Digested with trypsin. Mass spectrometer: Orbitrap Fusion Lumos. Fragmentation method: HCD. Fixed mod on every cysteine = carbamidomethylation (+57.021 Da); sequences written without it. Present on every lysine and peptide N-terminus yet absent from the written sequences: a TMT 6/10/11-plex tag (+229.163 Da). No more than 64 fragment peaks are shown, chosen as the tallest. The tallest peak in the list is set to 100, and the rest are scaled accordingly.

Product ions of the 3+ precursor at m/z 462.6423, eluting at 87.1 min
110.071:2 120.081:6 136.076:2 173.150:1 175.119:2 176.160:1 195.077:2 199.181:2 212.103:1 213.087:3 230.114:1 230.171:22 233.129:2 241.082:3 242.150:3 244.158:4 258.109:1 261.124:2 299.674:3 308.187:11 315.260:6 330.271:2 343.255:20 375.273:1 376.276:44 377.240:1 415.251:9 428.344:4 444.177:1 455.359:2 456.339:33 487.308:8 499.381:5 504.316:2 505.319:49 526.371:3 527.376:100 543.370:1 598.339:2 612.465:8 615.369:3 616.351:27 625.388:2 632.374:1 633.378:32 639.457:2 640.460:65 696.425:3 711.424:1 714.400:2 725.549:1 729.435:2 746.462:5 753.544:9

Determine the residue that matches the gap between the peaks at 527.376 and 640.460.
They sit 113.084 apart, and that matches leucine or isoleucine (L/I) (residue mass 113.084).

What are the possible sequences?
LIALLQEK
Certainty: 0.99

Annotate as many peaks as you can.
b3: 527.376
b4: 640.460
y2: 505.319
y1: 376.276
b2: 456.339
y3: 633.378
y3-NH3: 616.351
whole tag: 230.171
b1: 343.255
y3-H2O 2+: 308.187
b5: 753.544
a4: 612.465
y2-H2O: 487.308
a1: 315.260
a3: 499.381
y4: 746.462
y2-H2O 2+: 244.158
a2: 428.344
y3-H2O: 615.369
int(LQ): 242.150
y4-NH3: 729.435
int(QE-CO): 230.114
int(QE): 258.109
a5: 725.549

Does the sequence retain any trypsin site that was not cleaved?
Count: 0.

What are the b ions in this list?
b1, b2, b3, b4 and b5.